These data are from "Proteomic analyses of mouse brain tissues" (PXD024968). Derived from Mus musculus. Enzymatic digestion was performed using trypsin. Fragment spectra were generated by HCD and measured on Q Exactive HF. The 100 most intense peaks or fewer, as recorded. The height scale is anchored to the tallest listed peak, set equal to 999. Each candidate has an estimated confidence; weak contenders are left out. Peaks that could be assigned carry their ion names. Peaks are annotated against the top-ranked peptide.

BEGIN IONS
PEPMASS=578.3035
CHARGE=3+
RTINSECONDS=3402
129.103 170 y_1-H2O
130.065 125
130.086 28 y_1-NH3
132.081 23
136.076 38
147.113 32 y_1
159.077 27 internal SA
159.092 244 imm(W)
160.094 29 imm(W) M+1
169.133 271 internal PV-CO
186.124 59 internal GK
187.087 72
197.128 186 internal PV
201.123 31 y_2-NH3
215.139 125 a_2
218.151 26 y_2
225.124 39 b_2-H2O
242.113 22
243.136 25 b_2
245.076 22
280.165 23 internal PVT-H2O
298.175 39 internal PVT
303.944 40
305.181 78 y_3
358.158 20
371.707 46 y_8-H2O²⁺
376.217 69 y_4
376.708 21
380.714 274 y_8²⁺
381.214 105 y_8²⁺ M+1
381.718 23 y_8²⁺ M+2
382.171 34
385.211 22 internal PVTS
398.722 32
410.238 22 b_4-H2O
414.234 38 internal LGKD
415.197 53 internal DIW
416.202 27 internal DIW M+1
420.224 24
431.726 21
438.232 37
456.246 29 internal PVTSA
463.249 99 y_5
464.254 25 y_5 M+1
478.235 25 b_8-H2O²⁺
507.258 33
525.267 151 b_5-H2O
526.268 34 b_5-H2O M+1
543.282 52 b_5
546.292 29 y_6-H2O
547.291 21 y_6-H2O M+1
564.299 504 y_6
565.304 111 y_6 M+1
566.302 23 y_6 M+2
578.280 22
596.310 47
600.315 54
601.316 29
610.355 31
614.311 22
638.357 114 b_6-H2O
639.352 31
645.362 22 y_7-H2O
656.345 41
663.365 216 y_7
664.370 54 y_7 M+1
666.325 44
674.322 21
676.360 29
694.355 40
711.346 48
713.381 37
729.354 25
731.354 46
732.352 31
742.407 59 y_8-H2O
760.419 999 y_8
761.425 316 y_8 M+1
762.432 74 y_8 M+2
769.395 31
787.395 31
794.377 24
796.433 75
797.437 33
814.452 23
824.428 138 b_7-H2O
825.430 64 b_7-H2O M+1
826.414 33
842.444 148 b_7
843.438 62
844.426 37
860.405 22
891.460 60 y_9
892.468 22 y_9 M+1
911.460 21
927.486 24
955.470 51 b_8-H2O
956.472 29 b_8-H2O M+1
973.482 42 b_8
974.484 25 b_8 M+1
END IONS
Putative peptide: ELGKDIWMPVTSASAK - 99%
Modified residues: none
Formula: C77H125N19O24S
Calculated mass: 1731.8866 Da
Order not fixed by the main ion series: E1-L2, G3-D5, I6-W7